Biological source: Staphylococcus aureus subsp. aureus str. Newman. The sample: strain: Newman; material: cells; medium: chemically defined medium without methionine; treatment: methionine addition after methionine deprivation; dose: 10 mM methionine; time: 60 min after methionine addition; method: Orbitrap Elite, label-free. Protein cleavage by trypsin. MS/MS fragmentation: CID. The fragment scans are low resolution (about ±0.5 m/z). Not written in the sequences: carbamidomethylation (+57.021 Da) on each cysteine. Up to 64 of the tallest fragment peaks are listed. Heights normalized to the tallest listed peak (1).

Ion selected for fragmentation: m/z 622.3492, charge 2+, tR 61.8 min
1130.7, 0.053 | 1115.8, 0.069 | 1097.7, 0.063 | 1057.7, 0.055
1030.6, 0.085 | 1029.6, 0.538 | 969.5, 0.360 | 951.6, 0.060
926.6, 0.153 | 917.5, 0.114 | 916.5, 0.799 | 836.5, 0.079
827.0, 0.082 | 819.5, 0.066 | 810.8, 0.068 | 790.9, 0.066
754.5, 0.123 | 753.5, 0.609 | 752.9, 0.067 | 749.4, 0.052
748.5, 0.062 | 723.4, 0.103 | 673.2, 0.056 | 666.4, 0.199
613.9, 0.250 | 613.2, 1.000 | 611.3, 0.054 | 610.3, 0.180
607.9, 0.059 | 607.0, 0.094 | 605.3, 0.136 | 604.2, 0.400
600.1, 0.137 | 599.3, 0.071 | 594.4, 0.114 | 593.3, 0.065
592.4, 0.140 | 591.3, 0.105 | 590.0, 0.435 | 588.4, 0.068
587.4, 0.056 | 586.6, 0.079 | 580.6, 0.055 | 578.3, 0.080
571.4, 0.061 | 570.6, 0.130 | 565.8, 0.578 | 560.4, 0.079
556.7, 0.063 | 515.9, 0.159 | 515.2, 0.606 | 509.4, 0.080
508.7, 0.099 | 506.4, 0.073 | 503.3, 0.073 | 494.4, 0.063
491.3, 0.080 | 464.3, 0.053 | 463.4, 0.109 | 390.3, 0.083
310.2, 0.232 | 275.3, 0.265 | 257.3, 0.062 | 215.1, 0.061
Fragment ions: 275.3 = y2 +KK; 390.3 = y3 +D; 503.3 = y4 +I; 666.4 = y5 +Y; 753.5 = y6 +S; 916.5 = y7 +Y; 1029.6 = y8 +L; 515.2 = y8²⁺; 1130.7 = y9 +T; 565.8 = y9²⁺; 215.1 = b2 +LT; 491.3 = b4 +LY; 578.3 = b5 +S; 969.5 = b8 +YID; 1097.7 = b9 +K; 257.3 = y2-H2O; 310.2 = b3-H2O; 560.4 = b5-H2O; 723.4 = b6-H2O; 836.5 = b7-H2O; 951.6 = b8-H2O; 463.4 = a4; 613.2 = precursor-H2O²⁺; 754.5 = y6 13C; 917.5 = y7 13C; 1030.6 = y8 13C
ID: LTLYSYIDKK
Posterior probability: 99%
Modifications: none; Theoretical neutral mass: 1242.6860 Da; Mass error: -1.7 ppm; Cleavages seen: 9 of 9; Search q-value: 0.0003; Protein: Serine-aspartate repeat-containing protein E (sdrE, O86489); Residues: 387-396; Observed mass: 1242.684 Da; Order not fixed by the main ion series: none